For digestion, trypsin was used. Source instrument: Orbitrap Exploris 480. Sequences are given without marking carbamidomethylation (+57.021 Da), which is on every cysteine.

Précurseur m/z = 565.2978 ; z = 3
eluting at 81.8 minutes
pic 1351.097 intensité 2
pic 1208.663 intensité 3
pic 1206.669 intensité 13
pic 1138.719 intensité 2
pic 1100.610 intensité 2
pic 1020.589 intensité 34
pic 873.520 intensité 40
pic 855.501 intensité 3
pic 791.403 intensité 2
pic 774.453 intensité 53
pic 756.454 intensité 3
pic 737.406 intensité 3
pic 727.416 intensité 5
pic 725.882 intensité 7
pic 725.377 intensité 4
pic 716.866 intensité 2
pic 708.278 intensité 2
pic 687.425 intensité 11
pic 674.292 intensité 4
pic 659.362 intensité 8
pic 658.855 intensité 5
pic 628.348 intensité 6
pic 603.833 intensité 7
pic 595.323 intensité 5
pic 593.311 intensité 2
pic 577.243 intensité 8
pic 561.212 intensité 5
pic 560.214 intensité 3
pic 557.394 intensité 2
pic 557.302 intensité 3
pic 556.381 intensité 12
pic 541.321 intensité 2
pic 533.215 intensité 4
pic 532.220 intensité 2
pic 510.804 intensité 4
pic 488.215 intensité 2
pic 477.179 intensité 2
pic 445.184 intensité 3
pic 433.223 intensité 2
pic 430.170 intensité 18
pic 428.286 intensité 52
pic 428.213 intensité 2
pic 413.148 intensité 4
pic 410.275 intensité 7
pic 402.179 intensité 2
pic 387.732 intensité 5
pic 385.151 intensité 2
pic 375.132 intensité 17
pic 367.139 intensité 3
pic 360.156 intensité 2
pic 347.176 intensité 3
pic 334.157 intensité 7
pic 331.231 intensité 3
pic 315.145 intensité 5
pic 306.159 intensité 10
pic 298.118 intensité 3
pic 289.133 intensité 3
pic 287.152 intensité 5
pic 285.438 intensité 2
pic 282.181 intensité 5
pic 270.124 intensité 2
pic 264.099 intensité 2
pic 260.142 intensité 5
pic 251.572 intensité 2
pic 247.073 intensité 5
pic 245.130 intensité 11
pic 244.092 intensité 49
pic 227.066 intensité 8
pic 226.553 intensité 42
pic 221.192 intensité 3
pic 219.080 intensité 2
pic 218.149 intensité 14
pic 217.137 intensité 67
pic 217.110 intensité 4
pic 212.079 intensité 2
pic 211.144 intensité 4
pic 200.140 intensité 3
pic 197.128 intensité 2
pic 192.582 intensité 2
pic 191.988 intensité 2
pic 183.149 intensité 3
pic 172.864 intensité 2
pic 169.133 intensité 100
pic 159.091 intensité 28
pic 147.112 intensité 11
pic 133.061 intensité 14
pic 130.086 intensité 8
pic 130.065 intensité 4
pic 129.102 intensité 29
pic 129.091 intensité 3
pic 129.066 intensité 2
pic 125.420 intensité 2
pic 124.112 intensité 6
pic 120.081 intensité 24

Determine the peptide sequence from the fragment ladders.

Precursor: m/z 565.2978; charge: 3+; neutral mass: 1692.872 Da.

Reading from the C-terminal end, the y series starts at water plus a proton (19.018):
y1 147.112: +128.094 = K
y2 218.149: +71.037 = A
y3 331.231: +113.082 = L/I
y4 428.286: +97.055 = P
y5 556.381: +128.095 = K
y6 687.425: +131.044 = M
y7 774.453: +87.028 = S
y8 873.520: +99.067 = V
y9 1020.589: +147.069 = F
y10 1206.669: +186.080 = W
MH+ exceeds the last y ion by 487.21, corresponding to a gap, not read here

In the b series, reading runs from the N-terminus and begins at a proton (1.007):
b2 245.130: +244.123 = a gap that fits F + P, or L/I + M (order open)
b3 360.156: +115.026 = D
b4 488.215: +128.059 = Q
b5 674.292: +186.077 = W

Reading, N- to C-terminus: [244.123 Da]DQWFVSMKPLAK (unresolved stretches are given as masses). Each L may be isoleucine.

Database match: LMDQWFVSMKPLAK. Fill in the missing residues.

The gap of 244.123 is LM, calculated 244.125.
Its calculated mass is 1692.873 Da, and the precursor gives 1692.872.

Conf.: secure
Matched peaks:
ion	m/z
immonium F	120.081
y1-18	129.102
y1-17	130.086
y1	147.112
immonium W	159.091
int PL-28	183.149
y2-18	200.140
int PL	211.144
a2	217.137
y2	218.149
int SM	219.080
int DQ	244.092
b2	245.130
int MD	247.073
int MK	260.142
int PLA	282.181
int WF-28	306.159
int QW	315.145
y3	331.231
int WF	334.157
int SMK	347.176
b3	360.156
int MDQ	375.132
y7^2	387.732
y4-18	410.275
y4	428.286
int DQW	430.170
int WFV	433.223
b4	488.215
y9^2	510.804
y5	556.381
int MDQW	561.212
int DQWF	577.243
y10-17^2	595.323
y10^2	603.833
y11-18^2	658.855
y11-17^2	659.362
b5	674.292
y6	687.425
y12-17^2	716.866
y12^2	725.377
y7-18	756.454
y7	774.453
y8-18	855.501
y8	873.520
y9	1020.589
y10	1206.669